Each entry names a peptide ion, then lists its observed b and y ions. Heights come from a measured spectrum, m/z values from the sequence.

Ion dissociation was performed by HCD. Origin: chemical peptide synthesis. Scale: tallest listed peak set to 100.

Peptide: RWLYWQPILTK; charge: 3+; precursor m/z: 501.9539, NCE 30
619.335	100% (b4)
571.381	98% (y5)
805.414	35% (b5)
456.272	33% (b3)
361.245	19% (y3)
248.160	14% (y2)
286.194	14% (y5^2+)
933.473	10% (b6)
403.211	7% (b5^2+)
147.113	6% (y1)
474.329	6% (y4)
885.519	5% (y7)
679.374	4% (b10^2+)
699.440	4% (y6)
467.240	3% (b6^2+)
343.188	2% (b2)

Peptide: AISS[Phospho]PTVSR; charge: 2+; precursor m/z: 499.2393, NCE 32
559.320	100% (y5)
185.128	45% (b2)
813.350	37% (y7)
462.267	20% (y4)
262.151	19% (y2)
280.164	12% (y5^2+)
361.219	10% (y3)
175.119	7% (y1)
726.318	6% (y6)
272.160	5% (b3)
407.179	3% (y7^2+)
463.721	3% (y8^2+)

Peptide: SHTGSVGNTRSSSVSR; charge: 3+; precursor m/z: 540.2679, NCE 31
697.853	100% (y14^2+)
647.329	53% (y13^2+)
225.098	45% (b2)
326.146	6% (b3)
618.818	4% (y12^2+)
525.768	3% (y10^2+)
575.302	3% (y11^2+)
175.119	2% (y1)
622.315	2% (y6)
535.283	1% (y5)

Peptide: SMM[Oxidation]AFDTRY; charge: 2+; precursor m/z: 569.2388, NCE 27
772.362	100% (y6)
919.398	73% (y7)
701.325	65% (y5)
439.230	54% (y3)
460.203	52% (y7^2+)
554.257	37% (y4)
219.080	35% (b2)
366.115	25% (b3)
437.152	12% (b4)
525.723	10% (y8^2+)
182.081	4% (y1)
338.182	3% (y2)
478.702	3% (b8^2+)
584.221	2% (b5)
699.248	2% (b6)
351.166	1% (y5^2+)
956.396	1% (b8)

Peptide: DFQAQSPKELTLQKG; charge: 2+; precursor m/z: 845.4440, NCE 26
204.134	100% (y2)
391.161	79% (b3)
462.198	70% (b4)
1013.599	57% (y9)
1100.631	53% (y10)
787.930	38% (y14^2+)
714.396	36% (y13^2+)
332.193	35% (y3)
650.367	34% (y12^2+)
263.103	31% (b2)
677.289	29% (b6)
1299.727	27% (y12)
788.451	26% (y7)
546.325	24% (y5)
445.277	22% (y4)
1228.690	21% (y11)
1245.611	21% (b11)
590.257	20% (b5)
1144.563	19% (b10)
1358.695	17% (b12)
1486.754	16% (b13)
623.309	14% (b11^2+)
659.409	13% (y6)
1031.479	12% (b9)
679.851	10% (b12^2+)
743.880	8% (b13^2+)
614.848	6% (y11^2+)
807.928	5% (b14^2+)
516.243	4% (b9^2+)

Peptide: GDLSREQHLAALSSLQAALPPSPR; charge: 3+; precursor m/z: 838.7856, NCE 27
553.309	100% (y5)
924.982	47% (b18^2+)
589.799	35% (b11^2+)
889.463	32% (b17^2+)
981.524	32% (b19^2+)
853.945	27% (b16^2+)
808.468	25% (y8)
936.526	23% (y9)
737.430	21% (y7)
646.341	20% (b12^2+)
666.393	16% (y6)
1223.674	14% (y12)
554.281	13% (b10^2+)
518.762	12% (b9^2+)
689.857	9% (b13^2+)
1136.642	8% (y11)
277.158	7% (y5^2+)
462.220	7% (b8^2+)
733.373	7% (b14^2+)
789.915	7% (b15^2+)
1049.610	7% (y10)
272.172	5% (y2)
456.257	4% (y4)
786.374	4% (b7)
923.433	4% (b8)
929.021	4% (y18^2+)
1036.517	4% (b9)
1107.554	4% (b10)
1478.833	4% (y15)
1178.591	3% (b11)
1291.675	3% (b12)
1336.758	3% (y13)
1407.795	3% (y14)
175.119	2% (y1)
658.315	2% (b6)
1122.093	2% (b22^2+)
1378.707	2% (b13)
1578.823	2% (b15)
525.309	1% (y10^2+)

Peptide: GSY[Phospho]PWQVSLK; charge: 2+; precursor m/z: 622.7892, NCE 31
857.488	100% (y7)
429.248	23% (y7^2+)
388.090	18% (b3)
347.229	17% (y3)
446.297	15% (y4)
147.113	14% (y1)
760.435	14% (y6)
574.356	12% (y5)
550.762	8% (y8^2+)
1100.518	8% (y8)
260.197	7% (y2)
145.061	4% (b2)
898.349	2% (b7)
485.143	1% (b4)

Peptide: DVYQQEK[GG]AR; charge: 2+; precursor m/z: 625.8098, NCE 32
745.395	100% (y5)
873.454	56% (y6)
1036.517	47% (y7)
617.337	38% (y4)
215.103	24% (b2)
518.762	21% (y7^2+)
488.294	18% (y3)
246.156	15% (y2)
175.119	11% (y1)
378.166	9% (b3)
437.230	6% (y6^2+)
506.225	3% (b4)
568.296	2% (y8^2+)

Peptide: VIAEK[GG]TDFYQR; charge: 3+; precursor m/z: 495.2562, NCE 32
829.384	100% (y6)
613.309	63% (y4)
728.336	61% (y5)
466.241	51% (y3)
536.265	39% (y7^2+)
213.160	34% (b2)
303.178	25% (y2)
175.119	23% (y1)
636.304	20% (y9^2+)
1071.522	20% (y7)
600.786	6% (y8^2+)
284.197	4% (b3)
692.846	4% (y10^2+)
1200.564	4% (y8)
1271.601	2% (y9)
307.158	1% (y4^2+)

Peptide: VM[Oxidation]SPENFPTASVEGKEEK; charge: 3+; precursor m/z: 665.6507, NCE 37
1174.595	100% (y11)
247.111	56% (b2)
590.314	56% (y5)
719.357	50% (y6)
905.457	44% (y8)
976.495	42% (y9)
1077.542	33% (y10)
818.425	24% (y7)
587.801	23% (y11^2+)
334.143	20% (b3)
674.281	20% (b6)
147.113	17% (y1)
821.350	17% (b7)
276.155	14% (y2)
405.198	11% (y3)
831.404	11% (y15^2+)
1321.663	11% (y12)
533.293	8% (y4)
560.238	8% (b5)
267.150	5% (y4^2+)
453.232	5% (y8^2+)
409.716	3% (y7^2+)
431.196	3% (b4)
539.275	3% (y10^2+)
661.335	3% (y12^2+)
1435.706	3% (y13)

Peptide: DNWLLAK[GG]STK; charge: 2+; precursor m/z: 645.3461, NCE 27
761.452	100% (y6)
874.536	68% (y7)
648.367	65% (y5)
416.156	51% (b3)
529.241	23% (b4)
230.077	21% (b2)
577.330	20% (y4)
1060.615	19% (y8)
335.193	17% (y3)
530.811	11% (y8^2+)
147.113	9% (y1)
642.325	8% (b5)
248.160	4% (y2)
587.833	4% (y9^2+)
713.362	4% (b6)
955.500	4% (b7)